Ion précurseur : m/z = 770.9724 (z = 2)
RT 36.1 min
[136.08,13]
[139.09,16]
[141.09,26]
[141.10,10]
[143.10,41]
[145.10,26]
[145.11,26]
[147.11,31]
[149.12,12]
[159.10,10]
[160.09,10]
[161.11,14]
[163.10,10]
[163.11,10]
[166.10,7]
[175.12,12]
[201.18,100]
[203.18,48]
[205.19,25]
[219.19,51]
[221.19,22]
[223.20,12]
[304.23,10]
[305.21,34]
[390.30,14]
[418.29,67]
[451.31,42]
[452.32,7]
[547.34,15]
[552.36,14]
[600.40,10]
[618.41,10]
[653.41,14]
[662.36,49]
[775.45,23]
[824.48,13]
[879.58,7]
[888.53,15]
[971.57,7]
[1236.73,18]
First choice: (+304.21)-IEDLLTTK(+304.21)
Estimated confidence: firm, 99%
Calculated mass: 1539.9333 Da; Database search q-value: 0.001; Precursor neutral mass: 1539.930 Da; Order not shown by the fragments: none
Interpreted peaks:
[136.08,13] = unassigned
[139.09,16] = unassigned
[141.09,26] = unassigned
[141.10,10] = unassigned
[143.10,41] = unassigned
[145.10,26] = unassigned
[145.11,26] = unassigned
[147.11,31] = unassigned
[149.12,12] = unassigned
[159.10,10] = unassigned
[160.09,10] = unassigned
[161.11,14] = unassigned
[163.10,10] = unassigned
[163.11,10] = unassigned
[166.10,7] = unassigned
[175.12,12] = unassigned
[201.18,100] = unassigned
[203.18,48] = unassigned
[205.19,25] = unassigned
[219.19,51] = unassigned
[221.19,22] = unassigned
[223.20,12] = unassigned
[304.23,10] = unassigned
[305.21,34] = intact tag
[390.30,14] = a1
[418.29,67] = b1
[451.31,42] = y1
[452.32,7] = unassigned
[547.34,15] = b2
[552.36,14] = y2
[600.40,10] = unassigned
[618.41,10] = unassigned
[653.41,14] = y3
[662.36,49] = b3
[775.45,23] = b4
[824.48,13] = unassigned
[879.58,7] = y5
[888.53,15] = b5
[971.57,7] = b6-H2O
[1236.73,18] = unassigned

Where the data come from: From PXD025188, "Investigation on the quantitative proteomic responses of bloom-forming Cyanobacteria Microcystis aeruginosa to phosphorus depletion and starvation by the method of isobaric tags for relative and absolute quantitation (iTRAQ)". Organism of origin: Microcystis aeruginosa. Sample details: strain: FACHB-905; material: cells; medium: BG-11 with varied phosphorus; time: 7 days; mixed conditions: phosphorus 5.4 mg/L (2 replicates), 0.054 mg/L (3 replicates), 0 mg/L (3 replicates); fraction: SCX fraction 6. Digestion protease: trypsin. Fragmentation: HCD; instrument: Q Exactive HF.